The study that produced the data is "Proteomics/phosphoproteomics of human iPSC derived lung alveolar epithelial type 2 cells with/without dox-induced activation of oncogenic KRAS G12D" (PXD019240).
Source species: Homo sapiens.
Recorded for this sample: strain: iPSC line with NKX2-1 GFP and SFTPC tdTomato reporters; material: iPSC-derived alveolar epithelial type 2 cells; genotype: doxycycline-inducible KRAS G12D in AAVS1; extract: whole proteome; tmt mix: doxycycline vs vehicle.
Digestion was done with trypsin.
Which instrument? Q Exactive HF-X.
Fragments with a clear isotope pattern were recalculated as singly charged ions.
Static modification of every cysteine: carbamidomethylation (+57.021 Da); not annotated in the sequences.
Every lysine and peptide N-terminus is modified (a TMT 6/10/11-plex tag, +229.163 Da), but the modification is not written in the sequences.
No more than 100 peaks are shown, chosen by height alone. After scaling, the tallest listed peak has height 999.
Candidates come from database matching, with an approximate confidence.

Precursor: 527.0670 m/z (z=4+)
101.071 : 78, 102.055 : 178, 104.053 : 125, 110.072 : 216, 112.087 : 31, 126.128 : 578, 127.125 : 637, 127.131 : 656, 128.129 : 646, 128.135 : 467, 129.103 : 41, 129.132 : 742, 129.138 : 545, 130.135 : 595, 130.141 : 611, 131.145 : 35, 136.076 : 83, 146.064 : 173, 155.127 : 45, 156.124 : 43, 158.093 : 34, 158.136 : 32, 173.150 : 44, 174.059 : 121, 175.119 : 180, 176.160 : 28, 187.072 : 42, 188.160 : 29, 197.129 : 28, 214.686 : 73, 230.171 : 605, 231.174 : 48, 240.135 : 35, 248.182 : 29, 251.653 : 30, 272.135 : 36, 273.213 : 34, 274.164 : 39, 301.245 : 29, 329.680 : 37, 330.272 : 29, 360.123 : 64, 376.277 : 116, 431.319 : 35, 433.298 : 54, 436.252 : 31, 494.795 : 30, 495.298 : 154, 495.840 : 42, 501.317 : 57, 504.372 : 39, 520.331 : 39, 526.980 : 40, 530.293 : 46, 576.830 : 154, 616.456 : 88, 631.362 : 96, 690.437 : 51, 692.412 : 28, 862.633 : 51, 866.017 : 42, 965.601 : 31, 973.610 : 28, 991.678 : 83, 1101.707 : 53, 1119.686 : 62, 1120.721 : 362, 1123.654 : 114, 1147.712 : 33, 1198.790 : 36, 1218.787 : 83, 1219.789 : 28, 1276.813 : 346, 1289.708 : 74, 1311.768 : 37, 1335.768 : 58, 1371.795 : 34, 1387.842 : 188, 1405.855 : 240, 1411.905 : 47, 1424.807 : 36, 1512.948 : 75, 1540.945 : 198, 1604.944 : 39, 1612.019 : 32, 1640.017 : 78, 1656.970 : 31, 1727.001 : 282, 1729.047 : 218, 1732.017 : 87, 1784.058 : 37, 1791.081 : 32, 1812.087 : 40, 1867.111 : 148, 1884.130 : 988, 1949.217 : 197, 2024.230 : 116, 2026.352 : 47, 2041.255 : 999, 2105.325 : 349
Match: M(ox)KGNKVNEVLNR - 90%
Calculated monoisotopic mass: 2104.2395 Da
Explained intensity: 49%
Matched peaks: 175.119: y1, 501.317: y4, 1371.795: y10, 1729.047: y11, 1604.944: b8, 158.093: y1-NH3, 272.135: y2-NH3, 1198.790: b5-CH4SO, 1411.905: b7-CH4SO, 1540.945: b8-CH4SO, 1640.017: b9-CH4SO, 102.055: Imm-E, 104.053: Imm-M, 112.087: Imm-R-NH3, 230.171: tag ion, 126.128: reporter ion, 127.125: reporter ion, 127.131: reporter ion, 128.129: reporter ion, 128.135: reporter ion, 129.132: reporter ion, 129.138: reporter ion, 130.135: reporter ion, 130.141: reporter ion, 131.145: reporter ion, 231.174: tag ion isotope